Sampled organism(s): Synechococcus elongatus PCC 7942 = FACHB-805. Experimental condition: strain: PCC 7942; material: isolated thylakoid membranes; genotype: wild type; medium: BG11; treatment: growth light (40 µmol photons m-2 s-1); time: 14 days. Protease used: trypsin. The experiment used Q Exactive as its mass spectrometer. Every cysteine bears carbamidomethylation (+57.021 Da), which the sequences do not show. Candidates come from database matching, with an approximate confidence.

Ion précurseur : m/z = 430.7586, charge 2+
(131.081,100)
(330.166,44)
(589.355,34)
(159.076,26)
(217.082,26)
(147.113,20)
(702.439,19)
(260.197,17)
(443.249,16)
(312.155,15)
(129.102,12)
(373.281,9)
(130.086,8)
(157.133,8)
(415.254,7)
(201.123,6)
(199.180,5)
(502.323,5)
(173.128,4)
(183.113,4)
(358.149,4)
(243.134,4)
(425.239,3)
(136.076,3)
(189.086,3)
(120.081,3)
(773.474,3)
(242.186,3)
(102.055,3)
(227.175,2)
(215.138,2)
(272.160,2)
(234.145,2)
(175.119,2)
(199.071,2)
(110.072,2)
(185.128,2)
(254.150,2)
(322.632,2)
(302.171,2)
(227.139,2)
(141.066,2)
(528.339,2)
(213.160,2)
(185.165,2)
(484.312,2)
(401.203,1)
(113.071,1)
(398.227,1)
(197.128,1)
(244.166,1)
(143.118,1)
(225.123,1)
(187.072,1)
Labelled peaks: imm E = 102.055, y1-H2O+ = 129.102, y1-NH3+ = 130.086, a2+ = 131.081, b2-H2O+ = 141.066, y1+ = 147.113, internal-AI-CO = 157.133, b2+ = 159.076, internal-IS-CO = 173.128, internal-IS-H2O = 183.113, internal-AI = 185.128, internal-SE-CO = 189.086, internal-SE-H2O = 199.071, internal-LI-CO = 199.180, internal-IS = 201.123, internal-EL-CO = 215.138, internal-SE = 217.082, internal-EL-H2O = 225.123, internal-LI = 227.175, y2-H2O+ = 242.186, internal-EL = 243.134, a3+ = 244.166, b3-H2O+ = 254.150, y2+ = 260.197, b3+ = 272.160, internal-ISE-H2O = 312.155, internal-ISE = 330.166, y3+ = 373.281, internal-AISE = 401.203, internal-ISEL = 443.249, y4-H2O+ = 484.312, y4+ = 502.323, y5+ = 589.355, y6+ = 702.439, y7+ = 773.474
Putative peptide: SAISELIK - almost certain, 99%
Molecular formula: C38H69N9O13 | Monoisotopic mass: 859.5015 Da | Error: +1.4 ppm | Backbone bonds with an ion: 7 of 7 | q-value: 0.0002 | Organism: Synechococcus elongatus | Observed mass: 859.503 Da | Order taken from the database: none